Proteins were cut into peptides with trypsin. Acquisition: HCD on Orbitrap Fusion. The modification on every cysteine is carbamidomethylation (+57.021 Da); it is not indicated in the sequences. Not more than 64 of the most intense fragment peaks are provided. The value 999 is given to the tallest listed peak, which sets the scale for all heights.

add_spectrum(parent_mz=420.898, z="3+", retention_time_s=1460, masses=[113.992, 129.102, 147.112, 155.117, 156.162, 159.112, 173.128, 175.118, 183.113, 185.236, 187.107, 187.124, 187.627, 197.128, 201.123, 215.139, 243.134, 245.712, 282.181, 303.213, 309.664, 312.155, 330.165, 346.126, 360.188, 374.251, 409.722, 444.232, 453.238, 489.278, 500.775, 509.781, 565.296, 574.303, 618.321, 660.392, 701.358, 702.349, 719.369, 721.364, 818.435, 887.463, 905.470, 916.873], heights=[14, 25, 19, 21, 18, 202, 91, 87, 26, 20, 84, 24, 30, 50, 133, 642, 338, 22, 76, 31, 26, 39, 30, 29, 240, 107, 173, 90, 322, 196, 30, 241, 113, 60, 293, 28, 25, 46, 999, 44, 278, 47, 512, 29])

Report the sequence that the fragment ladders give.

With m/z 420.898 and charge 3+, the precursor has a neutral mass of 1259.672 Da.

y series, read from the C-terminus, starting from water plus a proton (19.018):
y1 175.118: +156.100 = R
y2 303.213: +128.095 = K
y3 374.251: +71.038 = A
y4 489.278: +115.027 = D
y5 618.321: +129.043 = E
y6 719.369: +101.048 = T
y7 818.435: +99.066 = V
y8 905.470: +87.035 = S
Remaining mass between the last y ion and MH+: 355.21 = a gap (residues unknown)

The steps fix <355.21>SVTEDAKR, where a mass stands for residues that they leave open.

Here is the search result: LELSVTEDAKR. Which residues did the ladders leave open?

The gap of 355.21 is LEL, calculated 355.211.
Total: 1259.672 Da calculated, 1259.672 Da from the precursor.

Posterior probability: 99%
Peak assignments: [(159.112, "internal SV-CO"), (173.128, "internal LS-CO"), (175.118, "y1"), (183.113, "internal LS-H2O"), (187.107, "internal SV"), (187.627, "y3^2+"), (201.123, "internal LS"), (215.139, "a2"), (243.134, "b2"), (303.213, "y2"), (309.664, "y5^2+"), (312.155, "internal ELS-H2O"), (330.165, "internal ELS"), (346.126, "internal TED"), (360.188, "y6^2+"), (374.251, "y3"), (409.722, "y7^2+"), (444.232, "y8-H2O^2+"), (453.238, "y8^2+"), (489.278, "y4"), (500.775, "y9-H2O^2+"), (509.781, "y9^2+"), (565.296, "y10-H2O^2+"), (574.303, "y10^2+"), (618.321, "y5"), (701.358, "y6-H2O"), (702.349, "y6-NH3"), (719.369, "y6"), (818.435, "y7"), (887.463, "y8-H2O"), (905.470, "y8")]